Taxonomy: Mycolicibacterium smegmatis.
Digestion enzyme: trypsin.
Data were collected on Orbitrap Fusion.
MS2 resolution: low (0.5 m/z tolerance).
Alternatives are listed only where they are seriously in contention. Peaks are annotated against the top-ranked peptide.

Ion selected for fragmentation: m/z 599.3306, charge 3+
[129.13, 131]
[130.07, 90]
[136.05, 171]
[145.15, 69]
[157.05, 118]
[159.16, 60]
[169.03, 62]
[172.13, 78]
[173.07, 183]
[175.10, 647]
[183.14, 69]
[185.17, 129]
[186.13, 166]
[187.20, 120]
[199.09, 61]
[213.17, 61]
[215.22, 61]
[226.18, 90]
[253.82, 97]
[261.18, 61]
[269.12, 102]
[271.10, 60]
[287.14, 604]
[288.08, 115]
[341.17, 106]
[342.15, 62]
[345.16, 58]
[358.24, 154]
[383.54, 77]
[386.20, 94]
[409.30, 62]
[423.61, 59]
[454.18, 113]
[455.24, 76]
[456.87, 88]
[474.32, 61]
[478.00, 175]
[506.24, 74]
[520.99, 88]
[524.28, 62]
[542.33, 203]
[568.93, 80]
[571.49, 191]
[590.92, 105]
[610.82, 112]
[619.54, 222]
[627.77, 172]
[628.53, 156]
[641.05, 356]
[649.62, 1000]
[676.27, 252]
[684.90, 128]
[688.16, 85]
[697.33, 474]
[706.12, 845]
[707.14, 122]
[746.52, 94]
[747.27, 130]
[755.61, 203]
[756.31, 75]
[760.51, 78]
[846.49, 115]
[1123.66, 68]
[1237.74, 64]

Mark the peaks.
- 145.15: a2
- 157.05: y1-H2O
- 173.07: b2
- 175.10: y1
- 269.12: b3-H2O
- 287.14: b3
- 358.24: a4
- 386.20: b4
- 478.00: y7^2
- 649.62: y10^2
- 706.12: y11^2
- 746.52: y12-H2O^2
- 755.61: y12^2

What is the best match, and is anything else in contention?
DGNVLTLELQRPERR (almost certain)

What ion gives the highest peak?
m/z 649.62 represents y10^2, namely the last 10 residues (TLELQRPERR), charge 2+.

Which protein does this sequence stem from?
Enoyl-CoA hydratase (MSMEG_5639, A0R3Y5), residues 7 to 21.

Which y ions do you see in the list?
y1, y7, y10, y11 and y12.